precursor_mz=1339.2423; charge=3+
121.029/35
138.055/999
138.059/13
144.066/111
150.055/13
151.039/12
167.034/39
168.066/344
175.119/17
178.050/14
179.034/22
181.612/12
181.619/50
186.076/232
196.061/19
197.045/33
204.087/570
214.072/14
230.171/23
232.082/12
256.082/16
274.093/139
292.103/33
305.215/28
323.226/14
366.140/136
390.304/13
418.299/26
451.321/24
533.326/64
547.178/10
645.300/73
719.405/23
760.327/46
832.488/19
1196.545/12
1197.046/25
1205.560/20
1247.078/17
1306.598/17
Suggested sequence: none found

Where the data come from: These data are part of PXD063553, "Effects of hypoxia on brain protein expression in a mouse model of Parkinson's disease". Source organism: Mus musculus. Sample details: strain: C57BL/6J; material: substantia nigra; extract: phosphopeptide enrichment (Fe-NTA); method: TMTpro multiplex, Orbitrap LC-MS/MS; mixed conditions: alpha-synuclein monomer or preformed fibril injection, normoxia (21% oxygen) or hypoxia (11% oxygen). Proteins were proteolysed with trypsin. Peptides were fragmented with HCD.